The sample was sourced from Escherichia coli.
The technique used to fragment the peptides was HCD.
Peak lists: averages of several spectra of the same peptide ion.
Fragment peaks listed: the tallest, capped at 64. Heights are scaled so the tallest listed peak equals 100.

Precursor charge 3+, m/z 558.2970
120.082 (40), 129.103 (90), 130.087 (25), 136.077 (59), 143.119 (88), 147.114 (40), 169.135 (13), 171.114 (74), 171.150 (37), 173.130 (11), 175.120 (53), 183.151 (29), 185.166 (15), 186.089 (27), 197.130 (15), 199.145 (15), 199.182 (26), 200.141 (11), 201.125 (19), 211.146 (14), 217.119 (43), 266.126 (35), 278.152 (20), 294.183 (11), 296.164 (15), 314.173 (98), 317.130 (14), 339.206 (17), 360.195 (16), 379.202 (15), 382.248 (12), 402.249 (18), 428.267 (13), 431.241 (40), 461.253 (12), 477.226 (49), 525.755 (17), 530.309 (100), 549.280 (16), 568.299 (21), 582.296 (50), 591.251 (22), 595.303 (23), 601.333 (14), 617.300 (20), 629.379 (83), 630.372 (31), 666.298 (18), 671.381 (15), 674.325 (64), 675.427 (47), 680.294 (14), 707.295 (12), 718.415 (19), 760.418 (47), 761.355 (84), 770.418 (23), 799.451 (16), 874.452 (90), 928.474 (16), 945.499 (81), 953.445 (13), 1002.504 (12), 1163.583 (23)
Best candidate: AKNFPIQLSGGEQQR 99%
PTMs: none; Formula: C72H117N23O23; Monoisotopic mass: 1671.8693 Da; Explained intensity: 23%; Protein match: Cell division ATP-binding protein FtsE (ftsE, P0A9R7); Location: 131-145; Organism: Escherichia coli
Marked peaks:
F immonium	120.082
y1	175.120
b2	200.141
int. PIQ	339.206
y3	431.241
b4	461.253
y10-H2O²⁺	549.280
y5	617.300
b6	671.381
y6	674.325
y7	761.355
b7	799.451
y8	874.452
y9	1002.504